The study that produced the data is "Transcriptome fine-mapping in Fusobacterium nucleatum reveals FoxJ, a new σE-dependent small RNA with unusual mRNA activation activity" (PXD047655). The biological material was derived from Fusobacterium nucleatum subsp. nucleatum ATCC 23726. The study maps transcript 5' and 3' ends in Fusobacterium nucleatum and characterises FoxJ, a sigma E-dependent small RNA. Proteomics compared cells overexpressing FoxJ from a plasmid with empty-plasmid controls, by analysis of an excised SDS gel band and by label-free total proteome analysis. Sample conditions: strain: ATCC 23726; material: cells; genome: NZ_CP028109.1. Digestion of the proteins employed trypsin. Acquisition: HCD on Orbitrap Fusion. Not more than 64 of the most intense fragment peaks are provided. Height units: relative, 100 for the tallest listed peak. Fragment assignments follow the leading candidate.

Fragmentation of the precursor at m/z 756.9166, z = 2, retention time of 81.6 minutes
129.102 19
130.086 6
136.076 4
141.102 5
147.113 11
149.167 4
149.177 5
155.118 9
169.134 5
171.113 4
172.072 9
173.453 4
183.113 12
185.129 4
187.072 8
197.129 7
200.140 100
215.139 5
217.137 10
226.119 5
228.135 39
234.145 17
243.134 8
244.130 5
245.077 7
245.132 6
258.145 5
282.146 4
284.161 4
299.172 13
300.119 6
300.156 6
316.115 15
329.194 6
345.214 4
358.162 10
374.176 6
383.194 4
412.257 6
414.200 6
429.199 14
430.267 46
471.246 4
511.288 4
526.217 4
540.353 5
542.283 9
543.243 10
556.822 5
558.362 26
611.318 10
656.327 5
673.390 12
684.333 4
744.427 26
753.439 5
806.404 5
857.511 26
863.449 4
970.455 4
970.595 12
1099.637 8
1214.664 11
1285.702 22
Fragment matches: y1-H2O at 129.102 | y1-NH3 at 130.086 | y1 at 147.113 | internal PV-CO at 169.134 | internal IA at 185.129 | internal AD at 187.072 | internal PV at 197.129 | a2 at 200.140 | internal EL-CO at 215.139 | b2 at 228.135 | y2 at 234.145 | internal EL at 243.134 | internal DK at 244.130 | internal DE at 245.077 | b3-NH3 at 282.146 | internal PVS at 284.161 | b3 at 299.172 | internal IAD at 300.156 | internal ADE at 316.115 | internal DEL at 358.162 | y4-H2O at 412.257 | b4 at 414.200 | internal IADE at 429.199 | y4 at 430.267 | internal DELL at 471.246 | b5-NH3 at 526.217 | y5-H2O at 540.353 | b10^2+ at 542.283 | b5 at 543.243 | y5 at 558.362 | b6 at 656.327 | y6 at 673.390 | y7 at 744.427 | y8 at 857.511 | y9 at 970.595 | y10 at 1099.637 | y11 at 1214.664 | y12 at 1285.702
Possible identities:
#1 NIADELLADKPVSK: confident, 99%
Chemical formula: C66H113N17O23
Calculated mass: 1511.8195 Da
Mass error: -0.6 ppm
Explained intensity: 79%
Bonds covered: 11 of 13
Source protein: FMN-binding domain protein (HMPREF0397_1354, D5RDR9)
Protein's organism: Fusobacterium nucleatum
Precursor neutral mass: 1511.819 Da
Order not fixed by the main ion series: N1-I2, P11-V12